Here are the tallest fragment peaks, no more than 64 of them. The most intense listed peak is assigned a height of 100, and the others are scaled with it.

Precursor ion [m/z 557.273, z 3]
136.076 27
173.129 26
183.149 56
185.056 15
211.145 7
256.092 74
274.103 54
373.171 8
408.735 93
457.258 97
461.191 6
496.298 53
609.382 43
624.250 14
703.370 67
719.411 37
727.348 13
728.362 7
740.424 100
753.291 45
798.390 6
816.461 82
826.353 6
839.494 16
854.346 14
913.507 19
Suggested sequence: SRGC(+57.02)YETPGGTIMLK (prob. 90%)
Intensity explained: 33%
Cleavages seen: 5 of 14
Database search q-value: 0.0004
Organism: Pseudomonas putida
Measured neutral mass: 1668.797 Da
Annotation: y7 (719.411), y8 (816.461), y8 2+ (408.735), b4 (461.191), b5 (624.250), b6 (753.291), b7 (854.346), a7 (826.353), imm(Y) (136.076)

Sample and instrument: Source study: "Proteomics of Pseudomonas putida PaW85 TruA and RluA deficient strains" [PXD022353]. Sample source (organism): Pseudomonas putida KT2440. The sample: strain: PaW85 (KT2440 isogenic); material: whole cells; genotype: wild type; medium: M9 glucose + casamino acids; time: mid-log phase. The protein sample was treated with trypsin for digestion. The instrument was LTQ Orbitrap XL.